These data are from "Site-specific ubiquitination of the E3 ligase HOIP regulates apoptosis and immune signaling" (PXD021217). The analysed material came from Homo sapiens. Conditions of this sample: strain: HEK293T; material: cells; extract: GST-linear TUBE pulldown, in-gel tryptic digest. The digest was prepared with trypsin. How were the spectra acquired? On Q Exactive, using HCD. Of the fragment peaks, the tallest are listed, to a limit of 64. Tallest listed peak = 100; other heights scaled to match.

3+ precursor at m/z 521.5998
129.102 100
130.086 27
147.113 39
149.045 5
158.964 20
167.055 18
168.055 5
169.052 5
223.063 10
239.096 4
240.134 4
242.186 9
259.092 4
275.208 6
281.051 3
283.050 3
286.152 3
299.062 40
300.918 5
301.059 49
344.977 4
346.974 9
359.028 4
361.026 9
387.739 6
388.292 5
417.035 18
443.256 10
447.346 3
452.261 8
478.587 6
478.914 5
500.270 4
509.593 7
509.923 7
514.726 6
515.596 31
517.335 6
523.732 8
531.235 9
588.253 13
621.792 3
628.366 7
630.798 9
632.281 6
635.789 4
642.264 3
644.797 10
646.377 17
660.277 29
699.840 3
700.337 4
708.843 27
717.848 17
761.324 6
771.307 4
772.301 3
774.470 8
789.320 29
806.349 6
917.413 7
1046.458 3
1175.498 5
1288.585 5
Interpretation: ERMNEEKEELKK
ID confidence: near certain
Modifications: none
Chemical formula: C64H111N19O24S
Monoisotopic mass: 1561.7770 Da
Precursor error: +0.4 ppm
Share of listed intensity explained: 64%
Bond coverage: 10 of 11
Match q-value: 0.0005
From protein: TNFAIP3-interacting protein 1 (TNIP1, Q15025)
Measured neutral mass: 1561.778 Da
Order not shown by the fragments: M3-N4
Matched peaks: 129.102 is y1-H2O | 130.086 is y1-NH3 | 147.113 is y1 | 242.186 is int(LK) | 259.092 is int(EE) | 275.208 is y2 | 286.152 is b2 | 387.739 is y6 2+ | 388.292 is y3 | 443.256 is y7-H2O 2+ | 452.261 is y7 2+ | 478.587 is y11 3+ | 500.270 is int(KEEL) | 514.726 is b8-H2O 2+ | 515.596 is precursor-H2O 3+ | 517.335 is y4 | 523.732 is b8 2+ | 531.235 is b4 | 588.253 is b9 2+ | 628.366 is y5-H2O | 632.281 is a5 | 635.789 is b10-H2O 2+ | 642.264 is b5-H2O | 644.797 is b10 2+ | 646.377 is y5 | 660.277 is b5 | 699.840 is b11-H2O 2+ | 700.337 is b11-H2O 2+ 13C | 708.843 is b11 2+ | 761.324 is a6 | 771.307 is b6-H2O | 772.301 is b6-NH3 | 774.470 is y6 | 789.320 is b6 | 917.413 is b7 | 1046.458 is b8 | 1175.498 is b9 | 1288.585 is b10